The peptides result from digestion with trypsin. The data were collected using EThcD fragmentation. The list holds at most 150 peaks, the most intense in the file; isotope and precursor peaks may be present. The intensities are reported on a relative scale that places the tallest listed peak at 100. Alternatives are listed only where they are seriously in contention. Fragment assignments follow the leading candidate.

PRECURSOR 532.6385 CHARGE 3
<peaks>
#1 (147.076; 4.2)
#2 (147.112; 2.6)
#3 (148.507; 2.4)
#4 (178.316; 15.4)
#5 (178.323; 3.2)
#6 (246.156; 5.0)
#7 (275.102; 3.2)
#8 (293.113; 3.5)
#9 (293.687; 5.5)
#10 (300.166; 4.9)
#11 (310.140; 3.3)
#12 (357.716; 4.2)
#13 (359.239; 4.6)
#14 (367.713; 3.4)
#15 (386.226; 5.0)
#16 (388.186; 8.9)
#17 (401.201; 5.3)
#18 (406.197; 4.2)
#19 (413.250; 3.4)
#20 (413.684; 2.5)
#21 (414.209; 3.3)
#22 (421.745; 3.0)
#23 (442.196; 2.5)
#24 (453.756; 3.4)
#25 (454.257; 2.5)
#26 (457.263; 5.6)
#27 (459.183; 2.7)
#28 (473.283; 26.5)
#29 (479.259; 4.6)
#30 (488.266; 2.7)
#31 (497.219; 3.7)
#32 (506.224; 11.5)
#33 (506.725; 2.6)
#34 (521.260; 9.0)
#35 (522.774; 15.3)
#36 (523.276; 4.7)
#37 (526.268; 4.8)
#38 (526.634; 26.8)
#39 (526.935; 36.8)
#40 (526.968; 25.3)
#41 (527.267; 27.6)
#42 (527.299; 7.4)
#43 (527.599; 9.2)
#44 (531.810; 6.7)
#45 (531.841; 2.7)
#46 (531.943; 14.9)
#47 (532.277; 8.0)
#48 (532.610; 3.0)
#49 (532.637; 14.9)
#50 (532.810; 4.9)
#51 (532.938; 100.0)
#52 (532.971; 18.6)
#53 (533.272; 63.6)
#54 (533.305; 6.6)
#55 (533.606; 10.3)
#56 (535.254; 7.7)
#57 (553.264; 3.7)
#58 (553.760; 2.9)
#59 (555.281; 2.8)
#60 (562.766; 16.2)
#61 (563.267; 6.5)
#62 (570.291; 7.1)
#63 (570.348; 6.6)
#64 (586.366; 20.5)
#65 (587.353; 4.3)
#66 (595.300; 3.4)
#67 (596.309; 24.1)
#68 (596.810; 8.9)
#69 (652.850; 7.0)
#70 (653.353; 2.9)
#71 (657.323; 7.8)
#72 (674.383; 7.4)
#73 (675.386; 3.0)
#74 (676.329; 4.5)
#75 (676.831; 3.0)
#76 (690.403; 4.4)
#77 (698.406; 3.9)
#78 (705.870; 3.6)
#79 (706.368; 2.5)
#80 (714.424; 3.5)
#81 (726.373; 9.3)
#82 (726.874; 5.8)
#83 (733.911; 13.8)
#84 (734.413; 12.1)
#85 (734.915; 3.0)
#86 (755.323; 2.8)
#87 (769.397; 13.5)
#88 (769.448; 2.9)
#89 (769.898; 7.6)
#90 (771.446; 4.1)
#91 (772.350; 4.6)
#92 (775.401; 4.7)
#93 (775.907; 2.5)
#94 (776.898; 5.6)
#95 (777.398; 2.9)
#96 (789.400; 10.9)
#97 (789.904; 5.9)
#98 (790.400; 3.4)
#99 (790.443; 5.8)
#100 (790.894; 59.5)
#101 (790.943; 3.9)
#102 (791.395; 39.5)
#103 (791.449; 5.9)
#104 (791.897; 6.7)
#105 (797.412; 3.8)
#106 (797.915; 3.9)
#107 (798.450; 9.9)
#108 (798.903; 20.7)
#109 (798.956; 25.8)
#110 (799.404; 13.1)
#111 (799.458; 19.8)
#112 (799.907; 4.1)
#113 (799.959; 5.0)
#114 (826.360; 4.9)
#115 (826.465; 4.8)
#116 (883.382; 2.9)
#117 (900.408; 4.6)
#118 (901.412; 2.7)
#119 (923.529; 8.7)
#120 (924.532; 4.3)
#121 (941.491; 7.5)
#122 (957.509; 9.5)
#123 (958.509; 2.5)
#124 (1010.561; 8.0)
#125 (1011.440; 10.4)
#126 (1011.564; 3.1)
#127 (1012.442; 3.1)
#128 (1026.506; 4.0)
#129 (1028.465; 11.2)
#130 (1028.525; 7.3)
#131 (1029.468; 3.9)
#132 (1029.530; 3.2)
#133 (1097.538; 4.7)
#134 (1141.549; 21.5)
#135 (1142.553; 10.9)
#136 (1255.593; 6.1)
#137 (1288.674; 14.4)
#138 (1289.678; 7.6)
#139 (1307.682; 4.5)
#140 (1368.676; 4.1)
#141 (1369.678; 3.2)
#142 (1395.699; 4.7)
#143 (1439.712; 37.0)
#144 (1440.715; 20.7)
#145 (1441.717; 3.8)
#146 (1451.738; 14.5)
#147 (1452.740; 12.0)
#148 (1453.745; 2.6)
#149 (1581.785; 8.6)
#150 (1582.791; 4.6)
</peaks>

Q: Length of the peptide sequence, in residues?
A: Number of residues: 15.

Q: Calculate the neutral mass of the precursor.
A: The expression (m/z − 1.00728) × 3 evaluates to 1594.894 Da.

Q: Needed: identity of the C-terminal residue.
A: Lysine (K).

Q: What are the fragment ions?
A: y1 +K at 147.112, y6 at 690.403, y7 +T at 791.449, z5 at 587.353, z6 +S at 674.383, b4 at 479.259, b7^2+ +ALA at 367.713, b9^2+ +AT at 453.756, c9 at 923.529, c10 +S at 1010.561, c14^2+ at 733.911, b10-H2O^2+ at 488.266, precursor-H2O^3+ at 526.634, precursor^3+ at 532.637, precursor^2+ at 798.450, b9^2+ M+1 at 454.257, precursor-H2O^3+ M+1 at 526.968, precursor-H2O^3+ M+2 at 527.299, precursor^3+ M+1 at 532.971, precursor^3+ M+2 at 533.305, z6 M+1 at 675.386, c14^2+ M+1 at 734.413, c14^2+ M+2 at 734.915, c9 M+1 at 924.532, c10 M+1 at 1011.564

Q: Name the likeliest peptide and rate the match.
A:
1. LHLDALAATSLETLK, very strong, 99%
Further peaks fit a co-eluting peptide: EYIFSDAGQLNLAR (3+), giving y2 at 246.156, b2 at 293.113, y3 at 359.239, b3 at 406.197, y4 at 473.283, b4 at 553.264, y5 at 586.366, y6 at 714.424, b6 at 755.323, y7 at 771.446, b7 at 826.360, b8 at 883.382, y9 at 957.509, b9 at 1011.440